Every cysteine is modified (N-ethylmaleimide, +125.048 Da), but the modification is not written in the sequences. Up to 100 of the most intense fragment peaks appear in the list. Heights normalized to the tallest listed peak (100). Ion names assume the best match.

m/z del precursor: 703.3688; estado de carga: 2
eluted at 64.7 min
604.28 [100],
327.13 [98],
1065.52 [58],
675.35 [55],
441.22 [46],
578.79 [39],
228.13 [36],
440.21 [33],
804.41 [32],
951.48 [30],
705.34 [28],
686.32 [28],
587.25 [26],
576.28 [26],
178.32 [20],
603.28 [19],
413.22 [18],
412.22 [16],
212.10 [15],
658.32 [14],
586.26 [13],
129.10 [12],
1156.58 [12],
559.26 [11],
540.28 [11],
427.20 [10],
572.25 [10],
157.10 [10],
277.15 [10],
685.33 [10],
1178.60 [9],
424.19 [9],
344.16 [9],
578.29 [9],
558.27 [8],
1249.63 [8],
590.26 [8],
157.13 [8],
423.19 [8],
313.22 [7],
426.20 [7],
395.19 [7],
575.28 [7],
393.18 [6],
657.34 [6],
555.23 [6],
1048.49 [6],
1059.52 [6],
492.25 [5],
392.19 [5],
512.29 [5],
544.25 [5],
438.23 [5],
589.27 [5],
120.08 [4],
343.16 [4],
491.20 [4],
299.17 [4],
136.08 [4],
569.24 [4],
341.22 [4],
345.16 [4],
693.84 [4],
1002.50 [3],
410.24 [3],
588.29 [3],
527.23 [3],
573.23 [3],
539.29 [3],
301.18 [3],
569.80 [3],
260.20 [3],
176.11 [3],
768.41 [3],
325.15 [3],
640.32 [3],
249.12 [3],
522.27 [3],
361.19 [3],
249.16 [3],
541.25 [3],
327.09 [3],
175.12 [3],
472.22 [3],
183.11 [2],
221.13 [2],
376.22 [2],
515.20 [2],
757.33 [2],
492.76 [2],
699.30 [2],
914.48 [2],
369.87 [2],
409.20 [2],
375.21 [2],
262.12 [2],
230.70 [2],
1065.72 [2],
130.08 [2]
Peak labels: 260.20 y2, 705.34 y6, 804.41 y7, 951.48 y8, 1065.52 y9, 1178.60 y10, 1249.63 y11, 157.10 b2, 228.13 b3, 341.22 b4, 130.08 y1-17, 1048.49 y9-17, 438.23 b5-17, 129.10 a2, 313.22 a4, 299.17 int AIN, 361.19 int NFV, 120.08 imm(F)
Sequences that fit:
#1 GVAINFVTNDDLK (99%)
Elemental formula: C62H100N16O21
Calculated mass: 1404.7249 Da
Precursor error: -1.3 ppm
Matched intensity: 23%
Backbone bonds with an ion: 7 of 12
Order not fixed by the main ion series: G1-V2, T8-D11, L12-K13

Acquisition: Species in the dataset: Yarrowia lipolytica and Rhodotorula toruloides. Sample conditions: strain: IFO0880; material: cells; method: label-free data-dependent acquisition, Orbitrap Fusion Lumos. Enzyme: trypsin. Method used for fragmentation: HCD.